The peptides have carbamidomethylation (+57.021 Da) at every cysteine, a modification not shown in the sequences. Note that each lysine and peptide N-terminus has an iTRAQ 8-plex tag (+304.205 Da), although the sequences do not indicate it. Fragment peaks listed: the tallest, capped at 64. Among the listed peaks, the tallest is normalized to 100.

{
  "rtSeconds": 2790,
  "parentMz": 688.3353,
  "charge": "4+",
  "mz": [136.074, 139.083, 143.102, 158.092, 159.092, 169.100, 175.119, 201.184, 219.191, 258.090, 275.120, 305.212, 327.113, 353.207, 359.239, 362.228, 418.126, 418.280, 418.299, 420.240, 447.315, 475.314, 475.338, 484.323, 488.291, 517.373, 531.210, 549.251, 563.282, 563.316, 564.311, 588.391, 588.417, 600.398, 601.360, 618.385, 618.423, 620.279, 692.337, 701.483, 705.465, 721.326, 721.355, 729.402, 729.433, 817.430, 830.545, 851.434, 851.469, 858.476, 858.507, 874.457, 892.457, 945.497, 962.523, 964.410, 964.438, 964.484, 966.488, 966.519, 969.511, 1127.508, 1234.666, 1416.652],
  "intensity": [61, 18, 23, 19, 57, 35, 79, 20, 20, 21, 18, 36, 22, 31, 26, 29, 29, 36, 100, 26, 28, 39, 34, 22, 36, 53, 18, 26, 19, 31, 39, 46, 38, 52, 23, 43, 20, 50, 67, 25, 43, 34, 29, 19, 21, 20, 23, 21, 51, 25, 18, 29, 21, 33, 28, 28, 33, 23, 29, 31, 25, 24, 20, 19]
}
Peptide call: LVTSPCCIVTSTYGWTANMER
Reliability: confident
Other contenders: nothing close
Modified residues: only the fixed ones | Chemical formula: C111[13C]7H188N31[15N]O37S3 | Calculated monoisotopic mass: 2749.3180 Da | Precursor mass error: -2.2 ppm | Bond coverage: 11 of 20 | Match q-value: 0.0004 | Residues the ladder does not order: S4-C6, C7-V9, T10-T12, G14-W15, N18-E20
Peak assignments:
y1: 175.119
y4: 549.251
y5: 620.279
y6: 721.326
y8: 964.438
y9: 1127.508
y12: 1416.652
b1: 418.299
b2: 517.373
b3: 618.423
b6: 962.523
y1-NH3: 158.092
b3-H2O: 600.398
int(PCC): 418.126
int(PCCI): 531.210
imm Y: 136.074
imm W: 159.092
intact tag: 305.212

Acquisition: Organism of origin: Felis catus. Experimental condition: time: 7 days post-infection. The peptides result from digestion with trypsin. Data were collected on TripleTOF 5600.